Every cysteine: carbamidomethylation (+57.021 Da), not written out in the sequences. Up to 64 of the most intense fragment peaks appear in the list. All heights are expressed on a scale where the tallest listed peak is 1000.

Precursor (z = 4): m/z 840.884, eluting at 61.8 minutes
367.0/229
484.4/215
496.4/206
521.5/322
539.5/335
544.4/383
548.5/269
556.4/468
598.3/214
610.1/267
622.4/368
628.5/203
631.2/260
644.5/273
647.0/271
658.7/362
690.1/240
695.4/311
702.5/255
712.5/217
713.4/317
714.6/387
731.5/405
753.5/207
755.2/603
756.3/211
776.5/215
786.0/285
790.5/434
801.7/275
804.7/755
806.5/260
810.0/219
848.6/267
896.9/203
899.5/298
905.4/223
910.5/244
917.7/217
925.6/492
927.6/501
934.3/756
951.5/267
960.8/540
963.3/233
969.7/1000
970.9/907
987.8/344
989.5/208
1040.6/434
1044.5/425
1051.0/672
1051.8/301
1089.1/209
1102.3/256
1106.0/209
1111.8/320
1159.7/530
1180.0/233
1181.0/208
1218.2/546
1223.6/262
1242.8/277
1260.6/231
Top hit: VDKNSWQEGDTYACVVMHEALHNHYTQK 99%
Modifications: only the fixed ones
Chemical formula: C145H214N42O47S2
Bonds covered: 14 of 27
Order not shown by the fragments: V1-S5, W6-E8, C14-V15, M17-E19, N23-H24, Y25-K28
Assignments: 539.5: y4+, 544.4: b5+, 631.2: b11++, 647.0: y16+++, 712.5: b12++ or b6-H2O+, 755.2: y12++, 790.5: y6+, 804.7: y13++, 927.6: y7+, 934.3: y15++, 969.7: y16++, 987.8: b8+, 1040.6: y8+, 1044.5: b9+, 1051.0: y17++, 1111.8: y9+, 1159.7: b10+, 1260.6: b11+

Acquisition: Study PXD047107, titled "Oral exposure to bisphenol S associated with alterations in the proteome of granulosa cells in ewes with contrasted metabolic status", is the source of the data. The biological material was derived from Ovis aries. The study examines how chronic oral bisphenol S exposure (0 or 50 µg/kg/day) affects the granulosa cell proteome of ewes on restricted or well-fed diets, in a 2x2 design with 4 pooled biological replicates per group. Conditions of this sample: strain: Ile-de-France; material: granulosa cells from preovulatory follicles; fraction: gel band 3. The digest was prepared with trypsin. Measurements were performed with LTQ Orbitrap Velos as the instrument. Expect fragment mass errors of up to 0.5 m/z.